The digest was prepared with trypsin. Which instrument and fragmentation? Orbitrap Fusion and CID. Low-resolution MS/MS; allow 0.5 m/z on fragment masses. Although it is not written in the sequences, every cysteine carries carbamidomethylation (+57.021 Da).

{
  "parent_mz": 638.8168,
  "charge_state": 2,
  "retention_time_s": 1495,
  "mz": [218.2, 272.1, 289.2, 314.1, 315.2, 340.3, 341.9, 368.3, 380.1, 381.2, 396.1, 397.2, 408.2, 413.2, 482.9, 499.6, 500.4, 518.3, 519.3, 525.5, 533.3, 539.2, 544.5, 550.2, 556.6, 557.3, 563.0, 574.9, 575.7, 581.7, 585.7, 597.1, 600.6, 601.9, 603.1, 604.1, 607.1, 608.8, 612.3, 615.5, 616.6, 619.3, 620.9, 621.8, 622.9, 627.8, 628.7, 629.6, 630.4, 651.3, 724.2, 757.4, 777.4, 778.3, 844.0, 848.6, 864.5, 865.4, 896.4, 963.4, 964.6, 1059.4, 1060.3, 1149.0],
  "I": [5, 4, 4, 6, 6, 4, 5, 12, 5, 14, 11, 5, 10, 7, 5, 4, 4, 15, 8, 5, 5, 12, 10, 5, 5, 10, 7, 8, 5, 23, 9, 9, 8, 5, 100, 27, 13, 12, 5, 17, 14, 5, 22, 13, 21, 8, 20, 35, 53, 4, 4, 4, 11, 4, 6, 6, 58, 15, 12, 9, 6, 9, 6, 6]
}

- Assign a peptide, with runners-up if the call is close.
  AGANVSQMHYAK
How sure: very high, 99%
Could also be: none in contention

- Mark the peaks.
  {"y2": 218.2, "y3": 381.2, "y4": 518.3, "y6": 777.4, "y7": 864.5, "y8": 963.4, "y10++": 574.9, "y11++": 603.1, "b4": 314.1, "b5": 413.2, "b9": 896.4, "b10": 1059.4, "b5-NH3": 396.1, "p-H2O++": 629.6, "y6 M+1": 778.3, "y7 M+1": 865.4, "y8 M+1": 964.6, "b10 M+1": 1060.3}